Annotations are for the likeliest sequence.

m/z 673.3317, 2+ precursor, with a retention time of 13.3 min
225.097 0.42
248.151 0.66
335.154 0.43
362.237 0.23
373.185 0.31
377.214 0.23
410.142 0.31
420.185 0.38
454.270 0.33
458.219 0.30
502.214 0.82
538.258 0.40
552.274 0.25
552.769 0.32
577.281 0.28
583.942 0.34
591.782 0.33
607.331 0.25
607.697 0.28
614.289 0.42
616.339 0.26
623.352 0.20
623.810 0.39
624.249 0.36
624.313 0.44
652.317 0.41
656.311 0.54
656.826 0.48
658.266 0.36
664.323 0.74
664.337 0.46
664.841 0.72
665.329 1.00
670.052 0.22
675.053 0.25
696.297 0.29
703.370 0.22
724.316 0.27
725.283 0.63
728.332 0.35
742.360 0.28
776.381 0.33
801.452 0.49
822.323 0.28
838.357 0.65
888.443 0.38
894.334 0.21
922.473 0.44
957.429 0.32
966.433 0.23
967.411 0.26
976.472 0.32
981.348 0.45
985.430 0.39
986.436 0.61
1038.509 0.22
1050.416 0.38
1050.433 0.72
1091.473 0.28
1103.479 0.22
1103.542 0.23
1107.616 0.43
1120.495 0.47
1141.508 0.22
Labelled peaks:
b4: 458.219
y9 2+: 552.274
b10-NH3 2+: 591.782
precursor-H2O 2+: 664.337
precursor-H2O 2+ isotope: 664.841
b6: 724.316
b7: 838.357
y7: 888.443
a8: 957.429
b8-H2O: 967.411
b8: 985.430
y9: 1103.542
Leading candidate: ELQSHENFLTK (probable)
Mods: none
Monoisotopic mass: 1344.6674 Da
Share of listed intensity explained: 18%
Bond coverage: 5 of 10
Neutral mass: 1344.649 Da
Order not shown by the fragments: E1-L2, Q3-S4, H5-E6, L9-K11

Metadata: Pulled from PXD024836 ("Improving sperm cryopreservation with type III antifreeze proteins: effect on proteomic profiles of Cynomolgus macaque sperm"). Sample details: organism: Macaca fascicularis; material: sperm. Cleavage enzyme: trypsin. The instrument in this experiment was timsTOF Pro.